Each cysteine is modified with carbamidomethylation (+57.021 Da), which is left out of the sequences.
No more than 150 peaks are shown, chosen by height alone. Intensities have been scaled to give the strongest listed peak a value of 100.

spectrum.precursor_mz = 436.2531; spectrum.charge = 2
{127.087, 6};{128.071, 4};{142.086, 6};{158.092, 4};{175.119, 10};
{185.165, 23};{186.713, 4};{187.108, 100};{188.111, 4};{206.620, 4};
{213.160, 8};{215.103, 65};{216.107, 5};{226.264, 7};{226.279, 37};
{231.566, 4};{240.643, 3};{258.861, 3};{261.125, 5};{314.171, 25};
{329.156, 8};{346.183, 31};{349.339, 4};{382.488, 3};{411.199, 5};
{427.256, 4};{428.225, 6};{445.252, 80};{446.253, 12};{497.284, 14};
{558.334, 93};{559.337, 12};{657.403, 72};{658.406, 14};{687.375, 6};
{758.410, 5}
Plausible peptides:
* DVVIVGNR - 99%
Mods: none
Molecular formula: C37H66N12O12
Theoretical neutral mass: 870.4923 Da
Precursor error: -0.8 ppm
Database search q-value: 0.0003
Order not shown by the fragments: D1-V2, G6-N7
Peaks accounted for: 158.092 [y1-NH3], 175.119 [y1], 185.165 [VI-CO internal], 187.108 [a2], 188.111 [a2 13C], 213.160 [VI internal], 215.103 [b2], 216.107 [b2 13C], 314.171 [b3], 329.156 [y3-NH3], 346.183 [y3], 427.256 [b4], 428.225 [y4-NH3], 445.252 [y4], 446.253 [y4 13C], 558.334 [y5], 559.337 [y5 13C], 657.403 [y6], 658.406 [y6 13C]

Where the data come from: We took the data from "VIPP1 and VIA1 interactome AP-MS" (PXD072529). Species listed for the study: Synechocystis sp. PCC 6803 and Chlamydomonas reinhardtii. The sample: extract: co-immunoprecipitation eluate, in-gel trypsin digest. Enzyme used for proteolysis: trypsin. The method of fragmentation was HCD.